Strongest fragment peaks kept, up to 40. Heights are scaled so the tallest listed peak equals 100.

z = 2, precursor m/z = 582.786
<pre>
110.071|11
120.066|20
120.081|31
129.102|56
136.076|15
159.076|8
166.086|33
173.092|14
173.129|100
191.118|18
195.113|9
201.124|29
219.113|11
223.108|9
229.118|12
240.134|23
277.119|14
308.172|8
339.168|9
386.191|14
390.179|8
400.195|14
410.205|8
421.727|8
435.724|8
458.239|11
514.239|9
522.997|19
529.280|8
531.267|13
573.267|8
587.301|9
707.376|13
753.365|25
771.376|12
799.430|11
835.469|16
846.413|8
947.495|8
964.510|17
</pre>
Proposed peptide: FAGNLASGGAAGAT
Assignment confidence: 0.90
Modified residues: none
Molecular formula: C49H77N15O18
Monoisotopic mass: 1163.5571 Da
Share of listed intensity explained: 17%
Backbone bonds with an ion: 4 of 13
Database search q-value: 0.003
Termini: one end was not made by the enzyme
Order not shown by the fragments: F1-A2, G3-N4, L5-A10, A11-A13
Peak assignments:
120.081: immonium F
120.066: y1
191.118: a2
173.092: y2-H2O
219.113: b2
846.413: b10
573.267: y8-H2O
390.179: b4

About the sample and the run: The specimen is from Caenorhabditis elegans. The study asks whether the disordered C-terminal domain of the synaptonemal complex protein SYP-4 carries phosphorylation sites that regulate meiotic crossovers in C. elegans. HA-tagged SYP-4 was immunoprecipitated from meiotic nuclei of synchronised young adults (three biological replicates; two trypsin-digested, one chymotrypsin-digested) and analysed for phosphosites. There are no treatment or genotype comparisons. Sample conditions: strain: syp-4::ha(ie29); gfp::cosa-1(meIs8); genotype: HA-tagged SYP-4, GFP-tagged COSA-1; material: meiotic nuclei from germline; time: young adult (48 hours after L1); medium: peptone-enriched nematode growth medium with E. coli OP50; treatment: bait: anti-HA antibody (SYP-4::HA); extract: anti-HA immunoprecipitation, in-gel digestion. Proteolysis: chymotrypsin.